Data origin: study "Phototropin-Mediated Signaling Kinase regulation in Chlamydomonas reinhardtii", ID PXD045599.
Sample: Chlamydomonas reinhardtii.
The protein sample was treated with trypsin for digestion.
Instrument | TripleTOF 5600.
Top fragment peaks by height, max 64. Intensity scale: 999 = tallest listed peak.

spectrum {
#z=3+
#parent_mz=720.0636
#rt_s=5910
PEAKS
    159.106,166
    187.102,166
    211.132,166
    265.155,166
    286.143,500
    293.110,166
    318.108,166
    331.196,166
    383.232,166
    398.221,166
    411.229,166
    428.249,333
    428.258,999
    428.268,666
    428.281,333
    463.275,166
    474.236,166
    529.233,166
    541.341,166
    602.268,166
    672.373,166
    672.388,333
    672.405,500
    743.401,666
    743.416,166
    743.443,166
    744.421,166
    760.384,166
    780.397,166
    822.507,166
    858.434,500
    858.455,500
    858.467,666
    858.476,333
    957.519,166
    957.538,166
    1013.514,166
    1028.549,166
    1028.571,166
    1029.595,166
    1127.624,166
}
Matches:
* SVYEPLATGLVAVDAMIPVGR, strong, 90%
Elemental formula: C97H160N24O29S
Theoretical neutral mass: 2157.1504 Da
Precursor error: +8.6 ppm
Matched intensity: 30%
Bond coverage: 9 of 20
Protein: ATP synthase subunit alpha, chloroplastic (atpA, P26526)
Protein positions: 142-162
Organism: Chlamydomonas reinhardtii
Stretches of unproven order: S1-A7, T8-L10, P18-R21
Fragment assignments: 318.108: internal DAM, 411.229: y4-NH3, 428.258: y4, 541.341: y5, 672.388: y6, 743.416: y7, 760.384: b7, 858.455: y8, 957.519: y9, 1013.514: b10-H2O, 1028.549: y10, 1127.624: y11